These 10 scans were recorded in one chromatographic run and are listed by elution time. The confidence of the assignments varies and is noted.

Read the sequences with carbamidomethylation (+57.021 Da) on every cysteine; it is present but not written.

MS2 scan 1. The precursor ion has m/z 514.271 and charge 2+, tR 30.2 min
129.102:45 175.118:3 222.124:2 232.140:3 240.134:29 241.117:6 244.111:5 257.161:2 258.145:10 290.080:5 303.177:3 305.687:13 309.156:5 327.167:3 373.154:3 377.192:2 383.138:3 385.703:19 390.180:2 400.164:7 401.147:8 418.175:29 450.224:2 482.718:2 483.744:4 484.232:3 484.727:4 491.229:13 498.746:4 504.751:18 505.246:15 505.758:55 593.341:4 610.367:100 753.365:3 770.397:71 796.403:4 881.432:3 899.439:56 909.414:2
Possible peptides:
1. KECPPLAGR - confident
Formula: C43H74N14O13S
Taxon: Schizosaccharomyces pombe
Precursor neutral mass: 1026.527 Da
Peak labels:
175.118 → y1
232.140 → y2
240.134 → b2-H2O
241.117 → b2-NH3
257.161 → y5(2+)
258.145 → b2
290.080 → internal EC
303.177 → y3
305.687 → y6(2+)
377.192 → y7-NH3(2+)
385.703 → y7(2+)
390.180 → a3
400.164 → b3-H2O
401.147 → b3-NH3
418.175 → b3
450.224 → y8(2+)
505.758 → precursor-NH3(2+)
593.341 → y6-NH3
610.367 → y6
753.365 → y7-NH3
770.397 → y7
796.403 → b7
881.432 → y8-H2O
899.439 → y8

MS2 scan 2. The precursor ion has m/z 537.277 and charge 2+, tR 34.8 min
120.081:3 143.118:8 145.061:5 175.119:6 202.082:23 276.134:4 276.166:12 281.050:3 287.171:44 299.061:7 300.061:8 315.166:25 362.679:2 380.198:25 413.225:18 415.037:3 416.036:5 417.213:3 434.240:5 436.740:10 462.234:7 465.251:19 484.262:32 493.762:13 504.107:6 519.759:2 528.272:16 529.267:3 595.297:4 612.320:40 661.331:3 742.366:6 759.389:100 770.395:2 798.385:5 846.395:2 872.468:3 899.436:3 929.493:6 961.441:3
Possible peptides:
1. SGGIFQAHTR - confident
Formula: C46H72N16O14
Taxon: Schizosaccharomyces pombe
Precursor neutral mass: 1072.539 Da
Peak labels:
120.081 → imm F
145.061 → b2
175.119 → y1
202.082 → b3
276.134 → internal FQ
276.166 → y2
287.171 → a4
315.166 → b4
380.198 → y6(2+)
413.225 → y3
434.240 → a5
436.740 → y7(2+)
462.234 → b5
465.251 → y8(2+)
484.262 → y4
493.762 → y9(2+)
528.272 → precursor-H2O(2+)
595.297 → y5-NH3
612.320 → y5
661.331 → b7
742.366 → y6-NH3
759.389 → y6
770.395 → a8
798.385 → b8
872.468 → y7
899.436 → b9
929.493 → y8

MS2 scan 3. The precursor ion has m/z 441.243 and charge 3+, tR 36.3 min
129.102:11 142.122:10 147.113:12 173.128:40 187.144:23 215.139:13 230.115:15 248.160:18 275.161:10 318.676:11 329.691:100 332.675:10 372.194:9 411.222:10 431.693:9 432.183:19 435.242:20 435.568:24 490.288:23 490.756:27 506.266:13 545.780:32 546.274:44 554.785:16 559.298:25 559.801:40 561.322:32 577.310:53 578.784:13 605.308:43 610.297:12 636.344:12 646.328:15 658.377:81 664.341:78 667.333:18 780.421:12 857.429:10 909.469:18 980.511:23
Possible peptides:
1. VRYSASPALETK - confident
Formula: C58H96N16O19
Taxon: Schizosaccharomyces pombe
Precursor neutral mass: 1320.707 Da
Peak labels:
129.102 → y1-H2O
147.113 → y1
248.160 → y2
329.691 → y6(2+)
332.675 → b6(2+)
372.194 → b7-H2O(2+)
411.222 → internal PALE
435.242 → precursor-H2O(3+)
435.568 → precursor-NH3(3+)
490.288 → y4
506.266 → b4
559.298 → b5-H2O
561.322 → y5
577.310 → b5
636.344 → a6
646.328 → b6-H2O
658.377 → y6
664.341 → b6

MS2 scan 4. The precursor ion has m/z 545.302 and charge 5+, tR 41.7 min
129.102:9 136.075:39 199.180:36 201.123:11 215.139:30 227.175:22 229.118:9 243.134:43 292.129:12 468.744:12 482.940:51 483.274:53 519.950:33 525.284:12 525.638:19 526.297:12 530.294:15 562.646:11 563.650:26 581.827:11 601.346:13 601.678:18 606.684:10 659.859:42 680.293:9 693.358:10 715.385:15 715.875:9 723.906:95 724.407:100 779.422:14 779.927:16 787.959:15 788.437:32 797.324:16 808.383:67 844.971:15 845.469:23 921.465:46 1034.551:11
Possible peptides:
1. LNSSYDLLIEPQSHETPGKPLKKK - tentative
Precursor neutral mass: 2721.474 Da
Peak labels:
129.102 → y1-H2O
136.075 → imm Y
525.638 → y14(3+)
680.293 → b6
787.959 → y14(2+)

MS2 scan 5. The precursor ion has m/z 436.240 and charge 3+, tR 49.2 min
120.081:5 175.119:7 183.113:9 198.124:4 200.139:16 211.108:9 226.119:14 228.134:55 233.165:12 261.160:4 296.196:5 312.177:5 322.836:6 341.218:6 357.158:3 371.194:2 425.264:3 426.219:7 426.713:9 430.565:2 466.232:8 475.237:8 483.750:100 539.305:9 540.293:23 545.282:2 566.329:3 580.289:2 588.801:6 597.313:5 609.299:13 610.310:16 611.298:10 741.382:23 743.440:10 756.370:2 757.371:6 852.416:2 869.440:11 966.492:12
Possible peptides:
1. LNLPQMANLHR - confident
Formula: C56H95N19O15S
Taxon: Schizosaccharomyces pombe
Precursor neutral mass: 1305.698 Da
Peak labels:
175.119 → y1
198.124 → internal PQ-CO
200.139 → a2
211.108 → b2-NH3
226.119 → internal PQ
228.134 → b2
312.177 → y2
322.836 → y8(3+)
341.218 → b3
357.158 → internal PQM
371.194 → y6(2+)
425.264 → y3
426.713 → y7-NH3(2+)
430.565 → precursor-NH3(3+)
475.237 → y8-NH3(2+)
483.750 → y8(2+)
539.305 → y4
540.293 → y9(2+)
566.329 → b5
588.801 → y10-NH3(2+)
597.313 → y10(2+)
741.382 → y6
852.416 → y7-NH3
869.440 → y7
966.492 → y8

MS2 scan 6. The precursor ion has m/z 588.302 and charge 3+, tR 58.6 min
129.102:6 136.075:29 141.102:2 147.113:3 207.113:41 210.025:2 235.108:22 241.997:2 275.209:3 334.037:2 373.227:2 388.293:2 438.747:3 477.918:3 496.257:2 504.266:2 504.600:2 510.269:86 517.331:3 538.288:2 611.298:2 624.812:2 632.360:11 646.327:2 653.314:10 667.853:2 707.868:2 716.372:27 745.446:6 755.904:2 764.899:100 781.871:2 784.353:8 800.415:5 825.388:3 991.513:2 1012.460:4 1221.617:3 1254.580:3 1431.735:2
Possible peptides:
1. YAPPLTEDMLDELKK - confident
Formula: C79H127N17O26S
Taxon: Schizosaccharomyces pombe
Precursor neutral mass: 1761.884 Da
Peak labels:
129.102 → y1-H2O
136.075 → imm Y
147.113 → y1
207.113 → a2
235.108 → b2
275.209 → y2
373.227 → y6(2+)
388.293 → y3
438.747 → y7(2+)
477.918 → y12(3+)
496.257 → y8(2+)
510.269 → y13(3+)
517.331 → y4
538.288 → internal PPLTE
611.298 → y10(2+)
632.360 → y5
653.314 → internal PPLTED
667.853 → y11(2+)
707.868 → y12-NH3(2+)
716.372 → y12(2+)
745.446 → y6
755.904 → y13-H2O(2+)
764.899 → y13(2+)
800.415 → y14(2+)
991.513 → y8
1221.617 → y10
1431.735 → y12

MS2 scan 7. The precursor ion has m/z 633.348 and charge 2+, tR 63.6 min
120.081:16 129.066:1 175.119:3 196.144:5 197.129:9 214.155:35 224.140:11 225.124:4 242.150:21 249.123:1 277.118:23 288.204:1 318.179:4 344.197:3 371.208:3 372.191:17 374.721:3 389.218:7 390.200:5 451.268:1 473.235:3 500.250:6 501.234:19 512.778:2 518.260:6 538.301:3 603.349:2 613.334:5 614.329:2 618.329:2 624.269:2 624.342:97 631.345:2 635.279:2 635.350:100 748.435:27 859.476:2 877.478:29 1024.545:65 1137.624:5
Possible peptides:
1. QLFELPSYIR - confident
Formula: C60H92N14O16
Taxon: Schizosaccharomyces pombe
Precursor neutral mass: 1264.681 Da
Peak labels:
120.081 → imm F
175.119 → y1
214.155 → a2
224.140 → b2-H2O
225.124 → b2-NH3
242.150 → b2
249.123 → internal FE-CO
277.118 → internal FE
288.204 → y2
318.179 → y5(2+)
371.208 → b3-H2O
372.191 → b3-NH3
374.721 → y6(2+)
389.218 → b3
390.200 → internal LFE
451.268 → y3
500.250 → b4-H2O
501.234 → b4-NH3
512.778 → y8(2+)
518.260 → b4
538.301 → y4
603.349 → a5
613.334 → b5-H2O
618.329 → y5-NH3
624.342 → precursor-H2O(2+)
631.345 → b5
635.350 → y5
748.435 → y6
877.478 → y7
1024.545 → y8
1137.624 → y9

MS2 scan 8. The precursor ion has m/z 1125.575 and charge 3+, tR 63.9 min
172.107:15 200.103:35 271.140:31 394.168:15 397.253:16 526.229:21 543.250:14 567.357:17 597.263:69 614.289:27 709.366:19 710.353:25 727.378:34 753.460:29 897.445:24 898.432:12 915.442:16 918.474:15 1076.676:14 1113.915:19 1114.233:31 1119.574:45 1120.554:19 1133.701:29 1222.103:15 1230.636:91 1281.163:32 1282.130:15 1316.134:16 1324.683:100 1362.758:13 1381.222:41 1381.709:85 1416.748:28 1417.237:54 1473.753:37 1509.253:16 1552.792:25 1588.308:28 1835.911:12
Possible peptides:
1. QAASANAISTPWNQVNSNSANDGPLIVSAVLHK - confident
Formula: C145H232N44O49
Taxon: Schizosaccharomyces pombe
Precursor neutral mass: 3373.703 Da
Peak labels:
172.107 → a2
200.103 → b2
271.140 → b3
397.253 → y3
526.229 → b6-NH3
543.250 → b6
567.357 → y5
597.263 → b7-NH3
614.289 → b7
709.366 → b8-H2O
710.353 → b8-NH3
727.378 → b8
753.460 → y7
897.445 → b10-H2O
898.432 → b10-NH3
915.442 → b10
918.474 → y18(2+)
1076.676 → y10
1119.574 → precursor-H2O(3+)
1133.701 → y11
1222.103 → y23-NH3(2+)
1230.636 → y23(2+)
1281.163 → y24(2+)
1324.683 → y25(2+)
1362.758 → y13
1381.222 → y26(2+)
1416.748 → y27(2+)
1473.753 → y28(2+)
1509.253 → y29(2+)
1552.792 → y30(2+)
1588.308 → y31(2+)

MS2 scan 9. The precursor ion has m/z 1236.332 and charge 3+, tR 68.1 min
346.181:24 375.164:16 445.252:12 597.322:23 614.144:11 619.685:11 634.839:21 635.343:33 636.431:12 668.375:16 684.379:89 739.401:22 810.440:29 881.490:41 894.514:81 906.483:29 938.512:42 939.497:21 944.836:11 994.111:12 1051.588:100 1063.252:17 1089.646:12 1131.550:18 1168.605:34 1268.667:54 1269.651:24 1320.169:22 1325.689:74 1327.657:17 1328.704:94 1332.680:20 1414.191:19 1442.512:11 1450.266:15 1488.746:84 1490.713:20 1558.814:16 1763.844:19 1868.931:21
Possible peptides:
1. LQQQVAAAAGIPAVQYGATGPLIYGPGGYPIPAAVNGR - fairly confident
Formula: C169H264N46O48
Taxon: Schizosaccharomyces pombe
Precursor neutral mass: 3705.974 Da
Peak labels:
346.181 → y3
375.164 → internal YGPG
445.252 → y4
634.839 → y13(2+)
635.343 → y13(2+) 13C
668.375 → b6
684.379 → y7
739.401 → b7
810.440 → b8
881.490 → b9
894.514 → y9
906.483 → y18(2+)
938.512 → b10
1051.588 → b11
1268.667 → y13
1320.169 → y27-NH3(2+)
1325.689 → y14
1328.704 → y27(2+)
1488.746 → y15

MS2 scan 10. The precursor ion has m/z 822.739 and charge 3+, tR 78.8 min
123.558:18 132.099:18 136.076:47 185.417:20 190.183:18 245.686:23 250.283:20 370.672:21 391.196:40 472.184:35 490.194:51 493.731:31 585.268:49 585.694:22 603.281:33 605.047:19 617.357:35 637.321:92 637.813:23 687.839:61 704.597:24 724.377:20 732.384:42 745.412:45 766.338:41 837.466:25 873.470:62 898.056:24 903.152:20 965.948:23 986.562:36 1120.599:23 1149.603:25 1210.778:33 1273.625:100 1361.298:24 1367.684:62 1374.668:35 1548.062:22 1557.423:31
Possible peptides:
1. [-17.0265]-QNYTLYVGGITPTDDIEEIVSR - fairly confident
Formula: C109H168N26O39
Taxon: Schizosaccharomyces pombe
Precursor neutral mass: 2465.195 Da
Peak labels:
136.076 → imm Y
472.184 → b4-H2O
490.194 → b4
585.268 → b5-H2O
603.281 → b5
637.321 → y11(2+)
687.839 → y12(2+)
732.384 → y6
766.338 → b6
1273.625 → y11
1374.668 → y12

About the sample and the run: The sample was sourced from Schizosaccharomyces pombe. Conditions of this sample: strain: h- cwf28-TAP::KanMX4; genotype: Cwf28 C-terminally TAP-tagged; material: tandem affinity purification eluate from cells; treatment: bait: Cwf28-TAP; medium: YE + 5S, 32 °C; extract: tandem affinity purification, tryptic digest. For digestion, trypsin was used. MS2 spectra: HCD, acquired on LTQ Orbitrap Elite.